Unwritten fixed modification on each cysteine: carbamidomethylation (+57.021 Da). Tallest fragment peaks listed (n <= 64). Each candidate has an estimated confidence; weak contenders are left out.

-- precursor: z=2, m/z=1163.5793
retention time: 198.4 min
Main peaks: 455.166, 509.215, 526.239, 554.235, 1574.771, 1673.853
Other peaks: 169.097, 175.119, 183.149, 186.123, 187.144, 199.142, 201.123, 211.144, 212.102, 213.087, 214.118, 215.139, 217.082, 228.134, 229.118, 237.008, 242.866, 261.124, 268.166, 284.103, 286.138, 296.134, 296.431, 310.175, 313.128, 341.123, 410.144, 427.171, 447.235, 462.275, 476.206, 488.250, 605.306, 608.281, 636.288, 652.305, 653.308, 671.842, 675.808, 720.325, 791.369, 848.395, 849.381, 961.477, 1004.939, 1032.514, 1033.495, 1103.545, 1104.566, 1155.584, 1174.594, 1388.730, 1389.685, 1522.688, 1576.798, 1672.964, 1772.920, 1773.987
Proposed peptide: WN[-17.0265]GNVVVGETLAAALGADGTHYK [0.45]; alternatively WNGN[-17.0265]VVVGETLAAALGADGTHYK [0.25]
Positional isomers that this scan does not fully resolve.
Annotated peaks for the first candidate:
186.12	internal NV-28
187.14	internal TL-28
214.12	internal NV
215.14	internal TL
284.10	b2
286.14	internal VGE
296.13	internal GTH
310.18	y2
313.13	a3
341.12	b3
427.17	a4
447.24	y3
455.17	b4
526.24	a5
554.24	b5
605.31	y5
636.29	b6-17
653.31	b6
720.33	y6
791.37	y7
848.40	y8
961.48	y9
1032.51	y10
1103.55	y11
1174.59	y12
1388.73	y14
1574.77	y16
1673.85	y17
1772.92	y18

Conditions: Derived from Schistosoma mansoni. Recorded for this sample: material: male head; time: adult, 45 days after mouse infection; sex: male. enzyme=trypsin.